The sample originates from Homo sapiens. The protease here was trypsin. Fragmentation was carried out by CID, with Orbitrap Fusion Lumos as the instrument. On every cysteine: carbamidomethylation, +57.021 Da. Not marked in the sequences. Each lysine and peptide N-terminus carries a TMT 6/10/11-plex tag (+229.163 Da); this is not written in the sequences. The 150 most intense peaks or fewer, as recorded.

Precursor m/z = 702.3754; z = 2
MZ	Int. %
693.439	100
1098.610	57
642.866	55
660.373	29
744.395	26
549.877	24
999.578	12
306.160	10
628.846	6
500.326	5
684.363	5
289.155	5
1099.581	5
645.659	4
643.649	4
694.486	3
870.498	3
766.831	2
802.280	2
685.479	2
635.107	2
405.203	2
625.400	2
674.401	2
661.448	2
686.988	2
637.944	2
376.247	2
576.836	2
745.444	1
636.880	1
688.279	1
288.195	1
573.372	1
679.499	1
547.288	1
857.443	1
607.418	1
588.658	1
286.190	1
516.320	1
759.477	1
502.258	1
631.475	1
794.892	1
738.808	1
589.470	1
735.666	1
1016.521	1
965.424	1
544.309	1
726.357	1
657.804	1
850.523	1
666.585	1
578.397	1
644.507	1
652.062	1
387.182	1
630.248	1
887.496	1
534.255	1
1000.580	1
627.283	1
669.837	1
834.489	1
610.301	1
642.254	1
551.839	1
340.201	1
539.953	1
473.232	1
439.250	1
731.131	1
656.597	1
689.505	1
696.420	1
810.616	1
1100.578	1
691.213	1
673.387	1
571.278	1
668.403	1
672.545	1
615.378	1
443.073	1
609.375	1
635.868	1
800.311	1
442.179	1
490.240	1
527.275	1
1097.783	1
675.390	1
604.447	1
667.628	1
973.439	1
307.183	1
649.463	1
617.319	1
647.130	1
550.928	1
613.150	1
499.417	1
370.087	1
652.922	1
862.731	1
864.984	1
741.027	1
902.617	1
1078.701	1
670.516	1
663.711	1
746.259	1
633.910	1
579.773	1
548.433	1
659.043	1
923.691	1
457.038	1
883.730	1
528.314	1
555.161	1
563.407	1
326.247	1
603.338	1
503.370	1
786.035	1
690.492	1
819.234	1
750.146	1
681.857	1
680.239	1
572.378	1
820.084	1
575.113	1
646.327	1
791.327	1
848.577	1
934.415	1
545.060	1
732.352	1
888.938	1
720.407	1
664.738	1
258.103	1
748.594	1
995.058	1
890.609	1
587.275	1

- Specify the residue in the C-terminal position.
  T, that is, threonine.

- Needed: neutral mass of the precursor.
  1402.736 Da, i.e. (m/z − 1.00728) × 2.

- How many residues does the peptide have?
  10 residues long.

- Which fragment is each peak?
  y3+ 405.203
internal-PLEV 439.250
y4+ 534.255
b3+ 547.288
b4+ 660.373
y6-H2O+ 726.357
y6+ 744.395
y7+ 857.443
b6+ 870.498
b7+ 999.578
b7+ isotope 1000.580
b8+ 1098.610

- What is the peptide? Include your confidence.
  EGMIPLEVWT
Estimated confidence: very strong

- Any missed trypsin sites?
  No missed sites.

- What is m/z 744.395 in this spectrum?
  m/z 744.395 is y6+: the last 6 residues (PLEVWT), charge 1+.